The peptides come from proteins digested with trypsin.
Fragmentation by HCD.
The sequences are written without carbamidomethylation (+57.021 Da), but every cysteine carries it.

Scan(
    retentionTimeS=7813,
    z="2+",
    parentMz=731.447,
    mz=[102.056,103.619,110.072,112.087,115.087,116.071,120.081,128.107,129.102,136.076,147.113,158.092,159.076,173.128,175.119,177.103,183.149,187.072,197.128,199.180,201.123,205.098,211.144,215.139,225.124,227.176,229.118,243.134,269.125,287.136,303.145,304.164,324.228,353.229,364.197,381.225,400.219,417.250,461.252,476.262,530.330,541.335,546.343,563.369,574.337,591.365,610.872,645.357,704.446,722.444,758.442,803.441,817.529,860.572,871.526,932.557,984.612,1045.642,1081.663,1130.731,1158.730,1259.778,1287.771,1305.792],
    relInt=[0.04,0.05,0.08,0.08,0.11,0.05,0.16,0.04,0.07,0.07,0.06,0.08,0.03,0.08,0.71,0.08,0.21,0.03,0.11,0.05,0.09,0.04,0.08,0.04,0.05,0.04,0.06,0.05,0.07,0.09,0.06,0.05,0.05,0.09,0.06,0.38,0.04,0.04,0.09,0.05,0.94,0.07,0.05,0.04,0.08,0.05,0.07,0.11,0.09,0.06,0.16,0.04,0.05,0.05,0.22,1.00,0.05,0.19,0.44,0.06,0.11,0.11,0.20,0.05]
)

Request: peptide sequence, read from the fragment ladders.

The precursor's neutral mass is 1460.879 Da, given m/z 731.447 and charge 2+.

Starting from water plus a proton (19.018), the y series reads from the C-terminus:
y1 175.119: +156.101 = R
y2 304.164: +129.045 = E
y3 417.250: +113.086 = L/I
y4 530.330: +113.080 = L/I
y5 645.357: +115.027 = D
y6 758.442: +113.085 = L/I
y7 871.526: +113.084 = L/I
y8 984.612: +113.086 = L/I
y9 1081.663: +97.051 = P
Final y -> MH+: 380.22 = unidentified residues

From the N-terminus, the b series, with one proton (1.007) as its origin:
b? 225.124: +224.117 = unidentified residues
b? 381.225: +156.101 = R
b? 591.365: +210.140 = a gap that could be L/I + P
b? 704.446: +113.081 = L/I
b? 817.529: +113.083 = L/I
b? 932.557: +115.028 = D
b? 1045.642: +113.085 = L/I
b? 1158.730: +113.088 = L/I
b? 1287.771: +129.041 = E
End of the b ladder to MH+ - H2O: 156.11 = R

Partial sequence: {224.117}RPLLLDLLER. Mass does not tell L from I, so L stands for either.

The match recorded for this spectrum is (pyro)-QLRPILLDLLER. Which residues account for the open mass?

The gap of 224.117 is (pyro)-QL, calculated 224.116.
Calculated mass 1460.871 Da; observed 1460.879 Da.

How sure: very high
Peak identities: 102.056 -> imm. E; 112.087 -> imm. R-NH3; 158.092 -> y1-NH3; 175.119 -> y1; 183.149 -> PI-CO internal; 197.128 -> a2; 199.180 -> IL-CO internal; 201.123 -> LD-CO internal; 211.144 -> PI internal; 215.139 -> LE-CO internal; 225.124 -> b2; 227.176 -> IL internal; 229.118 -> LD internal; 243.134 -> LE internal; 287.136 -> y2-NH3; 304.164 -> y2; 324.228 -> PIL internal; 353.229 -> a3; 364.197 -> b3-NH3; 381.225 -> b3; 400.219 -> y3-NH3; 417.250 -> y3; 461.252 -> b4-NH3; 530.330 -> y4; 541.335 -> y9^2; 563.369 -> a5; 574.337 -> b5-NH3; 591.365 -> b5; 610.872 -> y10-NH3^2; 645.357 -> y5; 704.446 -> b6; 722.444 -> p-H2O^2; 758.442 -> y6; 817.529 -> b7; 871.526 -> y7; 932.557 -> b8; 984.612 -> y8; 1045.642 -> b9; 1081.663 -> y9; 1130.731 -> a10; 1158.730 -> b10; 1259.778 -> a11; 1287.771 -> b11